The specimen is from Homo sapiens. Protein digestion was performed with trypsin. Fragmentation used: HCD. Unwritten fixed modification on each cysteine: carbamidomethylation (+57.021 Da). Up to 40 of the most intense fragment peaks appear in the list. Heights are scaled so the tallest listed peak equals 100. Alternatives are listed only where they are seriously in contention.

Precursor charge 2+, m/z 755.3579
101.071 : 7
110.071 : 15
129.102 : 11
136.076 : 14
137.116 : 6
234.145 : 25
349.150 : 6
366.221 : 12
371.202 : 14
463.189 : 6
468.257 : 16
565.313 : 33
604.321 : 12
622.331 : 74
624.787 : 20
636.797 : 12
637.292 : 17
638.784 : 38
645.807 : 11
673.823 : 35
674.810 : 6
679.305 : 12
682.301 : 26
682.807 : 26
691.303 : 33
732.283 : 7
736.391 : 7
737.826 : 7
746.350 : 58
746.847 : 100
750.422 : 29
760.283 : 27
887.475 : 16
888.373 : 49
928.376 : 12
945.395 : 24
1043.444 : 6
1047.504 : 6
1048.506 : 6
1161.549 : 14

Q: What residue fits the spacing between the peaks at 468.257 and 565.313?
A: The residue mass of proline (P) is 97.053, which matches the gap of 97.056.

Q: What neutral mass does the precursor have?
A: Using (m/z − 1.00728) × 2, the mass is 1508.701 Da.

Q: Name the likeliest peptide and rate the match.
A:
1) YGQNCHKGPPHSK (confident)

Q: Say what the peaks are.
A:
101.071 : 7 Imm-Q
110.071 : 15 Imm-H
129.102 : 11 y1-H2O
136.076 : 14 Imm-Y
137.116 : 6 unknown
234.145 : 25 y2
349.150 : 6 b3
366.221 : 12 unknown
371.202 : 14 y3
463.189 : 6 b4
468.257 : 16 y4
565.313 : 33 y5
604.321 : 12 y6-H2O
622.331 : 74 y6
624.787 : 20 unknown
636.797 : 12 y11-NH3++
637.292 : 17 unknown
638.784 : 38 b11++
645.807 : 11 unknown
673.823 : 35 y12++
674.810 : 6 unknown
679.305 : 12 unknown
682.301 : 26 b12++
682.807 : 26 b12++ iso1
691.303 : 33 unknown
732.283 : 7 a6
736.391 : 7 unknown
737.826 : 7 unknown
746.350 : 58 precursor-H2O++
746.847 : 100 precursor-NH3++
750.422 : 29 y7
760.283 : 27 b6
887.475 : 16 y8
888.373 : 49 b7
928.376 : 12 b8-NH3
945.395 : 24 b8
1043.444 : 6 unknown
1047.504 : 6 y9
1048.506 : 6 y9 iso1
1161.549 : 14 y10